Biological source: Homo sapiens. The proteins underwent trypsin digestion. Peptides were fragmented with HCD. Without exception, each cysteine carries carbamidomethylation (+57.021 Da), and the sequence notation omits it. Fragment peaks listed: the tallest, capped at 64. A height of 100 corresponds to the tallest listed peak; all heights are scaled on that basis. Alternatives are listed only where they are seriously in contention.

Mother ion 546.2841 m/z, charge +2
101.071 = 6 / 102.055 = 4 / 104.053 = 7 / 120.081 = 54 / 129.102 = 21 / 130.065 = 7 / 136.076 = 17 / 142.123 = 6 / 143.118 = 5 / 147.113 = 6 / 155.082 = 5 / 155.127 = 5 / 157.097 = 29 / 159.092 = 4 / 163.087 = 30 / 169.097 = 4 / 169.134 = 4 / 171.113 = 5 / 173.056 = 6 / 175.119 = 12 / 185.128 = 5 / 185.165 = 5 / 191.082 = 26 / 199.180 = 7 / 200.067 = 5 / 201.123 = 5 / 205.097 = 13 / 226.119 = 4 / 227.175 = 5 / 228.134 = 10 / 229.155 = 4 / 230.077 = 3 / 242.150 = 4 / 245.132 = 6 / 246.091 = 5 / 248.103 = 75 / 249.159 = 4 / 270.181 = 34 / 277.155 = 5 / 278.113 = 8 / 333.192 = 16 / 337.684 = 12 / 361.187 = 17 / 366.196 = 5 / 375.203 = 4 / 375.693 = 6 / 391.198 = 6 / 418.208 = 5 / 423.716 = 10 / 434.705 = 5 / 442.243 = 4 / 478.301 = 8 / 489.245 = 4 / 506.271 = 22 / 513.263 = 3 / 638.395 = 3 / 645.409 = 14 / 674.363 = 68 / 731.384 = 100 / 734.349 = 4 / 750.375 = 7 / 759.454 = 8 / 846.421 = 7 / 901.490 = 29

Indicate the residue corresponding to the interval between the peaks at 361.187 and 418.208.
Difference 57.021, in line with glycine (G) (residue mass 57.021).

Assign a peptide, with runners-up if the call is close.
(carb)-FGLGPAPFSR (95%)

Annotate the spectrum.
F immonium = 120.081, int. GL-CO = 143.118, int. GP = 155.082, a1 = 163.087, int. PA = 169.097, int. GL = 171.113, y1 = 175.119, b1 = 191.082, int. GPA = 226.119, int. GLG = 228.134, b2 = 248.103, a3 = 333.192, y6^2 = 337.684, b3 = 361.187, y7^2 = 366.196, b4 = 418.208, y9-H2O^2 = 442.243, y4-NH3 = 489.245, y4 = 506.271, y6 = 674.363, y7 = 731.384, y9 = 901.490

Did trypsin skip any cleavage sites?
Zero.